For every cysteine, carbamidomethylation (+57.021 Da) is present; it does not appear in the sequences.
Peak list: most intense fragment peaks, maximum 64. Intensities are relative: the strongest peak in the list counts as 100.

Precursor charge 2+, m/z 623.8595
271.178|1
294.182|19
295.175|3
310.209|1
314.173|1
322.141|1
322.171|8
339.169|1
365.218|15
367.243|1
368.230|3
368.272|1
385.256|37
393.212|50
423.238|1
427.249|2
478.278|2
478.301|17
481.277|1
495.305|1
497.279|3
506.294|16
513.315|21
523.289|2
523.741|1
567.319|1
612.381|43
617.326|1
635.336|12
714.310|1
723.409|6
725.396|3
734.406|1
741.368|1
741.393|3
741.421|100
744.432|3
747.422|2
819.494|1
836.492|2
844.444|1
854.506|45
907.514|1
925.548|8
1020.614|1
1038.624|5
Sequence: (-17.03)-QPLAIEVQPLR
Posterior probability: 99%
Runners-up: none close
PTMs: cyclisation to pyroglutamate on the N-terminus; Molecular formula: C57H95N15O16; Precursor error: -2.9 ppm; Intensity explained: 91%; Cleavages seen: 7 of 10; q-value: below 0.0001; From protein: Multifunctional fusion protein (msrB, B2UQK3); Species: Akkermansia muciniphila; Measured neutral mass: 1245.704 Da
Ion assignments: y(2)-NH3 (271.178); a(3) (294.182); b(3) (322.171); a(4) (365.218); y(3)-H2O (367.243); y(3)-NH3 (368.230); y(3) (385.256); b(4) (393.212); a(5) (478.301); y(4)-H2O (495.305); b(5) (506.294); y(4) (513.315); y(5) (612.381); b(6)-H2O (617.326); b(6) (635.336); y(6)-H2O (723.409); b(7) (734.406); y(6) (741.421); y(7)-H2O (836.492); b(8)-H2O (844.444); y(7) (854.506); y(8) (925.548); y(9)-H2O (1020.614); y(9) (1038.624)

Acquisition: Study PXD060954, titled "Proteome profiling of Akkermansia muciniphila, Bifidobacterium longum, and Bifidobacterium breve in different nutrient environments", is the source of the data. In terms of species, the sample is from Akkermansia muciniphila ATCC BAA-835. Conditions of this sample: strain: ATCC BAA-835; treatment: monoculture; medium: BHI base medium; material: cell pellet; time: 24 h. The enzyme used for digestion was trypsin. Which instrument? timsTOF Pro.